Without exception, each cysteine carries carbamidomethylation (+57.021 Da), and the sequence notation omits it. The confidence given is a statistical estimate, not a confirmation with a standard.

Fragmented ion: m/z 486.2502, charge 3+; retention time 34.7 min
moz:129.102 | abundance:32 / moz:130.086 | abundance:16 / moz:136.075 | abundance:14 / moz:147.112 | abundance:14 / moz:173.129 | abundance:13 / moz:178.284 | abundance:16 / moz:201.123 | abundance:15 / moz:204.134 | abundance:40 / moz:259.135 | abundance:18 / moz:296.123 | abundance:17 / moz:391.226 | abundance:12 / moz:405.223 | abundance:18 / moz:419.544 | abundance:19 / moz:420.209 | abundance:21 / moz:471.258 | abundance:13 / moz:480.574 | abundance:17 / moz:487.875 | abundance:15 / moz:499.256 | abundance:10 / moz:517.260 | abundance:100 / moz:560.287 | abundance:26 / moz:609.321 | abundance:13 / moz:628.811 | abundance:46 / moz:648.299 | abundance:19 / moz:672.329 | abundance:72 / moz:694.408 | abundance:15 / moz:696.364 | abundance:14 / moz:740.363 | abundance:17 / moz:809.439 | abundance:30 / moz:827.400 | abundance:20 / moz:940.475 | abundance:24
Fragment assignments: y1 = 147.11 | y2 = 204.13 | y4 = 420.21 | y5 = 517.26 | y5^2 = 259.14 | y6 = 648.30 | y10^2 = 560.29 | y11^2 = 628.81 | y11^3 = 419.54 | y12^2 = 672.33 | b2 = 201.12 | b7 = 809.44 | b7^2 = 405.22 | b8 = 940.48 | y1-H2O = 129.10 | y1-NH3 = 130.09 | a2 = 173.13 | precursor-NH3^3 = 480.57
Ranked matches:
  LSHRPAFMPSEGK [99%]
PTMs: none; Molecular formula: C64H101N19O18S; Monoisotopic mass: 1455.7293 Da; Bond coverage: 8 of 12; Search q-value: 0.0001; Species: Mus musculus; Observed mass: 1455.729 Da

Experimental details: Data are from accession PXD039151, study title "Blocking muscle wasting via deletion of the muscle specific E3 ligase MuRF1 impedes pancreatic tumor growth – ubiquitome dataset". The sample originates from Mus musculus. Sample details: material: tibialis anterior muscle (pooled); extract: diGly (K-ε-GG) ubiquitin remnant peptide enrichment. Digestion protease: trypsin. Instrument: Orbitrap Fusion Lumos; fragmentation: HCD.